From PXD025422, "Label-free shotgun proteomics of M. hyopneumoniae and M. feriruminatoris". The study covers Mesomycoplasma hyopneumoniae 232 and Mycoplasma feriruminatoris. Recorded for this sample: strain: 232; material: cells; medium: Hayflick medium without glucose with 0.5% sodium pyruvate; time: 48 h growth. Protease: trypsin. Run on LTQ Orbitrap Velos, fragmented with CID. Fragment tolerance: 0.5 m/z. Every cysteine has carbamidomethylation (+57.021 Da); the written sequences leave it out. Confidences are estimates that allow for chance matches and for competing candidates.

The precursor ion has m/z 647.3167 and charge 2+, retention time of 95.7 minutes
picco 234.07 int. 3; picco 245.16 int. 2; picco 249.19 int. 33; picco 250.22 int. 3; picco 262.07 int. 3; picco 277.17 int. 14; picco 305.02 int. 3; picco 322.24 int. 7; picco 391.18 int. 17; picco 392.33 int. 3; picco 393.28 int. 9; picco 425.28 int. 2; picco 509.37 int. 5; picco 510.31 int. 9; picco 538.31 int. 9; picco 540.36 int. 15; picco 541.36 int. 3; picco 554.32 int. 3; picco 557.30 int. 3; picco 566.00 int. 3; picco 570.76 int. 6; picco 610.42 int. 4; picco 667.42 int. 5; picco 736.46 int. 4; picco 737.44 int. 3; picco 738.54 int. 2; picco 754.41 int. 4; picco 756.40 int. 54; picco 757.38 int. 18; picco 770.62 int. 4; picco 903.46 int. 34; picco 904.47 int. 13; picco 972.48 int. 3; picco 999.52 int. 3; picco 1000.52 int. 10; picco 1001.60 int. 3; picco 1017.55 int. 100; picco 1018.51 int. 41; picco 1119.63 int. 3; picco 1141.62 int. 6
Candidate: YINFESFAFR
Match confidence: near certain, 99%
Modifications: none
Elemental formula: C63H84N14O16
Error: -0.1 ppm
Intensity explained: 91%
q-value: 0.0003
Source protein: Oligopeptide transport system permease protein (oppB, Q601N3)
Residues: 51-60
Protein's organism: Mesomycoplasma hyopneumoniae
Residues the ladder does not order: none
Peak identities: 249.19 (a2) | 277.17 (b2) | 322.24 (y2) | 391.18 (b3) | 392.33 (b3 M+1) | 393.28 (y3) | 509.37 (y8++) | 510.31 (a4) | 538.31 (b4) | 540.36 (y4) | 541.36 (y4 M+1) | 566.00 (y9++) | 610.42 (y5-NH3) | 667.42 (b5) | 736.46 (b6-H2O) | 754.41 (b6) | 756.40 (y6) | 757.38 (y6 M+1) | 903.46 (y7) | 904.47 (y7 M+1) | 972.48 (b8) | 999.52 (y8-H2O) | 1000.52 (y8-NH3) | 1001.60 (y8-NH3 M+1) | 1017.55 (y8) | 1018.51 (y8 M+1) | 1119.63 (b9)